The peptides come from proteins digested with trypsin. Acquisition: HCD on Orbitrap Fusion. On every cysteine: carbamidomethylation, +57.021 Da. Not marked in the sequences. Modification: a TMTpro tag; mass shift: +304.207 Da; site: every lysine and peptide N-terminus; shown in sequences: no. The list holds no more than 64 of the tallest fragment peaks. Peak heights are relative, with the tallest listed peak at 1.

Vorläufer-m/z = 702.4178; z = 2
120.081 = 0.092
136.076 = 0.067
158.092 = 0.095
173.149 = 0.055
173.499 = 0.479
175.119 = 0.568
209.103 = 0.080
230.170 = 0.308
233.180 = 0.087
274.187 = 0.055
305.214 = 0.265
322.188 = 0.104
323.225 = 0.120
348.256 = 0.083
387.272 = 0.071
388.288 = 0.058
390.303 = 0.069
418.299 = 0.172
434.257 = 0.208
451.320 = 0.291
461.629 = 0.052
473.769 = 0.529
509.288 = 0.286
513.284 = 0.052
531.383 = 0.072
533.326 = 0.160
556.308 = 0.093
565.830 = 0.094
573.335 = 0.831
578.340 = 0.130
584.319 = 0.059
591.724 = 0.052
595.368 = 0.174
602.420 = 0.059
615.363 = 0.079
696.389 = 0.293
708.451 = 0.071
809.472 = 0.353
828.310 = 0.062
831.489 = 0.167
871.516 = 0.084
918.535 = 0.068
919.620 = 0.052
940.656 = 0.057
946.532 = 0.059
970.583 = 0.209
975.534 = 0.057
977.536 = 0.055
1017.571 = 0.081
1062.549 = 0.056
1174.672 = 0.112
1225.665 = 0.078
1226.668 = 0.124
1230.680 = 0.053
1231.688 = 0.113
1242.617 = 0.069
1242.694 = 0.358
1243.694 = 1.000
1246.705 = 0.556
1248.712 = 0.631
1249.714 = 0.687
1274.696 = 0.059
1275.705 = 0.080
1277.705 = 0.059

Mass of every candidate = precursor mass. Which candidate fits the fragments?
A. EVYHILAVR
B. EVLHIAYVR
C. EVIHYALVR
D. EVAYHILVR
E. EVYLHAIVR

EVYLHAIVR, candidate E.

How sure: high
Marked peaks:
m/z 136.08: imm Y
m/z 158.09: y1-NH3
m/z 175.12: y1
m/z 274.19: y2
m/z 305.21: tag ion
m/z 322.19: int LHA
m/z 387.27: y3
m/z 434.26: b1
m/z 473.77: b5++
m/z 509.29: b6++
m/z 513.28: int VYLH
m/z 533.33: b2
m/z 565.83: b7++
m/z 578.34: y5-NH3
m/z 595.37: y5
m/z 615.36: b8++
m/z 696.39: b3
m/z 708.45: y6
m/z 809.47: b4
m/z 871.52: y7
m/z 918.54: a5
m/z 946.53: b5
m/z 970.58: y8
m/z 1017.57: b6